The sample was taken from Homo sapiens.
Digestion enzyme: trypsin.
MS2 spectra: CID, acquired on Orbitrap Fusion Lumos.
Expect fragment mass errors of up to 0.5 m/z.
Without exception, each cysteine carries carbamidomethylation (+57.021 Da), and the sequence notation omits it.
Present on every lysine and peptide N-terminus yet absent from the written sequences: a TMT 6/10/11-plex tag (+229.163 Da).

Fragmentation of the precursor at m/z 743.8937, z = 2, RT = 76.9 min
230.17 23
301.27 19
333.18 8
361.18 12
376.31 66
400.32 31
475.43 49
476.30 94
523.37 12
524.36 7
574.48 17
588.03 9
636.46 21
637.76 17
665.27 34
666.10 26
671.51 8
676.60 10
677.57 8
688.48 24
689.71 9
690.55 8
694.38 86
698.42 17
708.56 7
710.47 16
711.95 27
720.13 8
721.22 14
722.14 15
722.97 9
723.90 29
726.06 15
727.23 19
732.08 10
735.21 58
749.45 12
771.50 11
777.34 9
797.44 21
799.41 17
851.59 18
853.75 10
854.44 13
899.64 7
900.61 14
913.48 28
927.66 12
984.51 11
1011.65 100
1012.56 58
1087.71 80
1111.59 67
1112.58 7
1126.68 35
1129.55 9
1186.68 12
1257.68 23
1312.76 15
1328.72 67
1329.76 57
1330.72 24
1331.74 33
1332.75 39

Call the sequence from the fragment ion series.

Precursor: m/z 743.8937; charge: 2+; neutral mass: 1485.773 Da.

Series: y; read from: C-terminus; start: water plus a proton (19.018):
y1 376.31: +357.29 = K(+229.16)
y2 475.43: +99.12 = V
y3 574.48: +99.05 = V
y4 688.48: +114.00 = N
y5 851.59: +163.11 = Y
y6 1011.65: +160.06 = C(+57.02)
y7 1126.68: +115.03 = D
From the end of the y ladder to the whole peptide (MH+): 360.10 = M with the terminal +229.16

b ladder, read from the N-terminal end, beginning with a proton (1.007):
b1 361.18: +360.17 = M with the terminal +229.16
b2 476.30: +115.12 = D
b3 636.46: +160.16 = C(+57.02)
b4 799.41: +162.95 = Y
b5 913.48: +114.07 = N
b7 1111.59: +198.11 = a gap consistent with P + T, or V + V
Difference between MH+ less water and the last b ion: 357.18 = K(+229.16)

So the match is MDCYNVVK, and its mass works out to 1485.773 Da.

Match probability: 0.99
Peak assignments: {"333.18": "a1", "361.18": "b1", "376.31": "y1", "475.43": "y2", "476.30": "b2", "574.48": "y3", "636.46": "b3", "671.51": "y4-NH3", "688.48": "y4", "735.21": "p-H2O++", "799.41": "b4", "851.59": "y5", "913.48": "b5", "984.51": "a6", "1011.65": "y6", "1111.59": "b7", "1112.58": "b7 13C", "1126.68": "y7"}